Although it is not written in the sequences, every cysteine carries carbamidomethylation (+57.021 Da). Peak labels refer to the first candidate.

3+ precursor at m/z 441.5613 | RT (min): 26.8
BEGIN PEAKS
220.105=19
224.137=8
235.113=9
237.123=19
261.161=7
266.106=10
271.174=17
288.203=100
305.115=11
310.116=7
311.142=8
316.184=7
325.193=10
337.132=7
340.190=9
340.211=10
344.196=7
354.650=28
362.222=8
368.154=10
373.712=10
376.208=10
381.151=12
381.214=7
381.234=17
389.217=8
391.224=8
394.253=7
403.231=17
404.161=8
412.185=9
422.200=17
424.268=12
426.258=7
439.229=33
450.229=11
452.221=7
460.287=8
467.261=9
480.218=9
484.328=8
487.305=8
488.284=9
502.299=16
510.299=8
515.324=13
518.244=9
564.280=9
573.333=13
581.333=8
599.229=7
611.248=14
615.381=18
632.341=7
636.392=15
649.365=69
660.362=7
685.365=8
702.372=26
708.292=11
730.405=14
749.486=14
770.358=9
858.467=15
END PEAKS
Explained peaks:
- y(2)-NH3, 271.17
- y(2), 288.20
- b(6)++, 354.65
- int. TEH, 368.15
- int. HQD, 381.15
- y(3), 403.23
- y(4), 502.30
- b(9)++, 518.24
- y(5), 615.38
- b(6), 708.29
- y(6), 730.41
- y(7), 858.47
Likeliest peptide: PTEHQDLVDIR [99%]
Chemical formula: C56H91N17O20
Theoretical neutral mass: 1321.6626 Da
Precursor mass error: -0.4 ppm
Explained intensity: 31%
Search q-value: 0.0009
Measured neutral mass: 1321.662 Da

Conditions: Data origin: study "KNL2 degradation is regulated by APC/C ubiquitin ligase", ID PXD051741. Source species: Arabidopsis thaliana. Recorded for this sample: extract: IgG bead affinity purification, in-gel tryptic digest. Protein digestion was performed with trypsin. Tandem mass spectra were obtained on maXis.